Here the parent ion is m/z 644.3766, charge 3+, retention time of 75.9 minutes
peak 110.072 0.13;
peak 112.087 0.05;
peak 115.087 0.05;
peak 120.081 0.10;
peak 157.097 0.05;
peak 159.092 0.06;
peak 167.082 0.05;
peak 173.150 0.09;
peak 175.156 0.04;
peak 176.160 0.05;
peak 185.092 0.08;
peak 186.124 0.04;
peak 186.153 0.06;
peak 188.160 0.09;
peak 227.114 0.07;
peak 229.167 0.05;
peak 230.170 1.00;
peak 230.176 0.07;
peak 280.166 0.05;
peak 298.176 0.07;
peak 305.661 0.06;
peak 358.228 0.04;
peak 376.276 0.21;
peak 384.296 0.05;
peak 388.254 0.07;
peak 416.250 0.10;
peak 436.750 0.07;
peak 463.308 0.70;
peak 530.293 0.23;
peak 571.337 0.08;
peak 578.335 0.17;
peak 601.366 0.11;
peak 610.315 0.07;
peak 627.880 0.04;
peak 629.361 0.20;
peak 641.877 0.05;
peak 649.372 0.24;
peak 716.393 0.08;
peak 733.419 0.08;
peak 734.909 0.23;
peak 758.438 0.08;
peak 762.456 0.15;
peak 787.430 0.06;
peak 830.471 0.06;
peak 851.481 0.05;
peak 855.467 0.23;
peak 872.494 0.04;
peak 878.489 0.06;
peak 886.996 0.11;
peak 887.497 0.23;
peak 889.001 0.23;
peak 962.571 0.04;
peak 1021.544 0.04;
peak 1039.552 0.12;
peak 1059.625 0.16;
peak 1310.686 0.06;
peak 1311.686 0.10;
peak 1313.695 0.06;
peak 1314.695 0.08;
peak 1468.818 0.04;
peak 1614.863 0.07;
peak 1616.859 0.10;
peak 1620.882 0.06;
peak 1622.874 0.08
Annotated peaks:
  376.276 y1+
  463.308 y2+
  578.335 y3+
  649.372 y4+
  762.456 y5+
  962.571 y7+
  1059.625 y8+
  758.438 y12++
  416.250 b1+
  530.293 b2+
  629.361 b3+
  716.393 b4+
  872.494 b5+
  436.750 b5++
  641.877 b9++
  1468.818 b11+
  734.909 b11++
  855.467 b5-NH3+
  1039.552 b7-NH3+
  388.254 a1+
  601.366 a3+
  157.097 int(PS-CO)
  167.082 int(PS-H2O)
  185.092 int(PS)
  280.166 int(PSL-H2O)
  298.176 int(PSL)
  112.087 immonium R-NH3
  159.092 immonium W
  230.170 whole tag
Proposed peptides: {"[+229.1629]-WNVSRPSLLADSK[+229.1629]": "firm, 99%"}
Mods: a TMT 6/10/11-plex tag on the N-terminus and a TMT 6/10/11-plex tag on K13
Elemental formula: C81[13C]8H145N21[15N]2O24
Mass error: +2.0 ppm
Matched intensity: 64%
Bond coverage: 11 of 12
Protein match: Pre-mRNA-processing-splicing factor 8 (PRPF8, Q6P2Q9)
Protein's organism: Homo sapiens
Stretches of unproven order: S7-L8

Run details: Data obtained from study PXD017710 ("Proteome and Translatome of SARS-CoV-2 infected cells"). The sample originates from Homo sapiens. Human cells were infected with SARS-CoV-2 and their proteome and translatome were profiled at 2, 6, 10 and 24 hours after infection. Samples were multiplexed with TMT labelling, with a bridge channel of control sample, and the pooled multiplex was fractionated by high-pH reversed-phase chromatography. The sample: run type: fraction series; material: cells; fraction: 7. Enzyme: trypsin. Data were collected with HCD fragmentation on Q Exactive HF.